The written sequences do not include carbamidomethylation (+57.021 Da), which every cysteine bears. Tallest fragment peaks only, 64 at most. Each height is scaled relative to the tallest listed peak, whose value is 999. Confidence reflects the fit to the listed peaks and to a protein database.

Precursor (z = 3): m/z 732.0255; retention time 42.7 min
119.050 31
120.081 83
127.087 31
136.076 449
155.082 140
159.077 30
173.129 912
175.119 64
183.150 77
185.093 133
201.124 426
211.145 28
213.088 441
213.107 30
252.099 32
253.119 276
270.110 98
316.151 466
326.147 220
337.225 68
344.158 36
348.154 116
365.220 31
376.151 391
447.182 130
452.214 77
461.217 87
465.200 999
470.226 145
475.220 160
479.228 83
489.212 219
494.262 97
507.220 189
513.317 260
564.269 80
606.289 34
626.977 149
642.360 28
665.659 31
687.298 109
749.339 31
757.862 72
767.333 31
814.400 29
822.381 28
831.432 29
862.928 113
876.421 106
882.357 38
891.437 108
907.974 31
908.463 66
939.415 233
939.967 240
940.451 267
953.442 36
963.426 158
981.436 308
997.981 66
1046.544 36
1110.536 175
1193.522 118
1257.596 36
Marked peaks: y1 175.119, y4 513.317, y5 642.360, y7 876.421, y9 1110.536, y10 1257.596, y12++ 757.862, y13++ 814.400, y14++ 862.928, y15++ 891.437, y16++ 939.967, y16+++ 626.977, b2 201.124, b3 316.151, b5 470.226, y9-CH4SO 1046.544, y12-NH3++ 749.339, b5-H2O 452.214, a2 173.129, internal DPG 270.110, internal PGPL 365.220, internal PGPLE 494.262, imm F 120.081
Peptide: SLDPGPLEQFPHSM[Oxidation]EPQLR
Est. probability: 99%
Precursor error: +1.0 ppm
Backbone bonds with an ion: 12 of 18

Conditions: The sample was obtained from Homo sapiens. Ion dissociation was performed by HCD.